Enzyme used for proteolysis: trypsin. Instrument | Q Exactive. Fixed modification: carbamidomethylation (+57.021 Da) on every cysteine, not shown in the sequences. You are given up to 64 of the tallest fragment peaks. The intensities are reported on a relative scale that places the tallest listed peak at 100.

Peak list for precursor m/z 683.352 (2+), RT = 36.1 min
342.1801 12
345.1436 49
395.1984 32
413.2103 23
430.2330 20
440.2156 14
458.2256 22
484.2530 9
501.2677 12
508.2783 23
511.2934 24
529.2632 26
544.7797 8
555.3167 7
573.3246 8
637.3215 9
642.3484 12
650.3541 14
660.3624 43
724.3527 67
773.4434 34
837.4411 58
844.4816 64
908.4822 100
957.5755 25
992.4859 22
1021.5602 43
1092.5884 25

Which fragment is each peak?
395.1984 [y3 +TM[Oxidation]K], 508.2783 [y4 +L], 637.3215 [y5 +E], 724.3527 [y6 +S], 837.4411 [y7 +I], 908.4822 [y8 +A], 1021.5602 [y9 +L], 511.2934 [y9^2], 1092.5884 [y10 +A], 345.1436 [b4], 458.2256 [b5 +L], 529.2632 [b6 +A], 642.3484 [b7 +I], 573.3246 [y5-CH4SO], 660.3624 [y6-CH4SO], 773.4434 [y7-CH4SO], 844.4816 [y8-CH4SO], 440.2156 [b5-H2O], 430.2330 [a5], 501.2677 [a6]

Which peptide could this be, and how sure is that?
  SGEALAISELTM[Oxidation]K | near certain, 99%

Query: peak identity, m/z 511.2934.
m/z 511.2934 corresponds to y9^2, i.e. the last 9 residues (LAISELTMK), charge 2+.